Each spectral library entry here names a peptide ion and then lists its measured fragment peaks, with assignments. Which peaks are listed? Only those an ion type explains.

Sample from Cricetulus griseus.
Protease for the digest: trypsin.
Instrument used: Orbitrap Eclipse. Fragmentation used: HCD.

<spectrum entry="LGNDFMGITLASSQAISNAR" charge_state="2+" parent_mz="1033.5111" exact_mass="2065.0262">
<Mz>1218.645 1388.746 1004.510 933.471 1117.591 1519.781 447.230 1331.717 400.183 846.438 631.356 560.311 718.291 831.380 931.445 530.223 759.406 848.404 1025.008 949.440 932.426 717.307 661.266 377.147 678.279 547.255 735.312 830.394 1062.527 287.098 519.251 360.196 175.119 1024.510 201.123 529.239 285.154</Mz>
<i>100 61 59 43 37 26 26 15 15 14 11 11 11 11 8 8 8 8 7 7 7 7 7 7 7 6 6 6 6 5 5 5 5 4 4 4 3</i>
<label>"y12+" "y14+" "y10+" "y9+" "y11+" "y15+" "y4+" "y13+" "b4+" "y8+" "y6+" "y5+" "b7-NH3+" "b8-NH3+" "b9-H2O+" "b5-NH3+" "y7+" "b8+" "parent-NH3++" "b9+" "b9-NH3+" "b7-H2O+" "b6-NH3+" "internal NDF" "b6+" "b5+" "b7+" "b8-H2O+" "b10+" "internal GND" "a5+" "y3+" "y1+" "parent-H2O++" "internal IS" "b5-H2O+" "b3+"</label>
</spectrum>
Reliability: 0.99